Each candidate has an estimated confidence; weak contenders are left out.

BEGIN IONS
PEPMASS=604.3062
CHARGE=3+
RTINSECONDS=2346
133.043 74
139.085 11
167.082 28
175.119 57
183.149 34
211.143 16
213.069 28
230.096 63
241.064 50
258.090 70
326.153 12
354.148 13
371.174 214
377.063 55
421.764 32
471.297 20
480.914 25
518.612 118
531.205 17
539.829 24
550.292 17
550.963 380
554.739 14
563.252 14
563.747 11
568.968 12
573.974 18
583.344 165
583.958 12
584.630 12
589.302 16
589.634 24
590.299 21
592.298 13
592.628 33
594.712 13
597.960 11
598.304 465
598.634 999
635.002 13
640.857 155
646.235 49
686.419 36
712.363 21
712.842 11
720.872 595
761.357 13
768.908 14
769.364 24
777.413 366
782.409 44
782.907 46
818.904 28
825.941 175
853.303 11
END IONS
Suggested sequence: C[Carbamidomethyl]PIC[Carbamidomethyl]DSHVRPTTLVR, 99%
Modifications: carbamidomethylation on C1 and carbamidomethylation on C4; Explained intensity: 89%; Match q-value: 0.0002; Source protein: Pre-mRNA-splicing factor ini1 (ini1, Q9UTB8); Protein's organism: Schizosaccharomyces pombe; Order not shown by the fragments: P10-L13
Marked peaks: {"parent-17(3+)": 598.634, "y12(2+)": 720.872, "parent-18(3+)": 598.304, "y14(3+)": 550.963, "y13(2+)": 777.413, "b3": 371.174, "y14(2+)": 825.941, "y10(2+)": 583.344, "y11(2+)": 640.857, "y13(3+)": 518.612, "a1": 133.043, "b2": 258.090, "a2": 230.096, "y1": 175.119, "b5": 646.235, "y6": 686.419, "int(PI-28)": 183.149, "y7(2+)": 421.764, "b14(2+)": 818.904, "y12(3+)": 480.914, "b13(2+)": 769.364, "y9(2+)": 539.829, "y12-17(2+)": 712.363, "y8(2+)": 471.297, "b4": 531.205, "int(PI)": 211.143, "y13-17(2+)": 768.908, "b9-17(2+)": 554.739, "b9(2+)": 563.252}

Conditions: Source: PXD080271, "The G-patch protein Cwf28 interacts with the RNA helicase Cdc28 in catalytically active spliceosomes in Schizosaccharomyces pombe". Species of origin: Schizosaccharomyces pombe. Sample details: strain: h- cwf28-TAP::KanMX4; genotype: Cwf28 C-terminally TAP-tagged; material: tandem affinity purification eluate from cells; treatment: bait: Cwf28-TAP; medium: YE + 5S, 32 °C; extract: tandem affinity purification, tryptic digest. Protease used: trypsin. The spectra come from LTQ Orbitrap Elite, and fragmentation was by HCD.